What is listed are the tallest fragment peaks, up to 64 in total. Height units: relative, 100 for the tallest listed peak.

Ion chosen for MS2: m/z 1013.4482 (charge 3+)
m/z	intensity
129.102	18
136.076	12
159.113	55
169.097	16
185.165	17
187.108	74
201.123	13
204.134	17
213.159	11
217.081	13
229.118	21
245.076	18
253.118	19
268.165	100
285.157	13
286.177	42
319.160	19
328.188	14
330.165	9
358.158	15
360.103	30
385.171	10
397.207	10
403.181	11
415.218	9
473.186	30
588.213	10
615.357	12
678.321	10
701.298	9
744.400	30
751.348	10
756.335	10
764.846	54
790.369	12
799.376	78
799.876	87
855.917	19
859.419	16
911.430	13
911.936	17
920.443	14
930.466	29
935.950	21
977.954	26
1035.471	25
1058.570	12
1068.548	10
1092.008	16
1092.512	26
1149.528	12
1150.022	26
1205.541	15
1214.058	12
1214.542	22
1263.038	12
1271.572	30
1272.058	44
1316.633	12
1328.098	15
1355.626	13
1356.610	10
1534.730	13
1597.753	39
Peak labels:
129.102,y1-H2O
159.113,a2
169.097,b2-H2O
185.165,VL-CO internal
187.108,b2
201.123,LD-CO internal
213.159,VL internal
217.081,DE-CO internal
229.118,LD internal
245.076,DE internal
268.165,b3-H2O
286.177,b3
328.188,VLD internal
358.158,LDE internal
360.103,DED internal
415.218,SVLD internal
473.186,LDED internal
615.357,y5
744.400,y6
799.376,y14-H3PO4^2
799.876,y14-H3PO4^2 M+1
855.917,y15-H3PO4^2
859.419,y7
920.443,y16-H3PO4^2
930.466,y8
977.954,y17-H3PO4^2
1035.471,y18-H3PO4^2
1058.570,y9
1092.008,y19-H3PO4^2
1092.512,y19-H3PO4^2 M+1
1149.528,y20-H3PO4^2
1150.022,y20-H3PO4^2 M+1
1214.058,y21-H3PO4^2
1263.038,b22^2
1271.572,y22-H3PO4^2
1316.633,y11
1328.098,y23-H3PO4^2
1597.753,y14-H3PO4
Plausible peptides:
1. VSVLDEDLDDELPS[Phospho]DEEKADETNRPK | fairly confident, 95%
Modifications: phosphorylation on S14 | Chemical formula: C122H197N32O56P | Monoisotopic mass: 3037.3289 Da | Precursor mass error: -2.0 ppm | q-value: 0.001 | Neutral mass: 3037.323 Da

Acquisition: Derived from Drosophila melanogaster. Peptides were produced with trypsin as the protease. These are HCD spectra acquired on Q Exactive.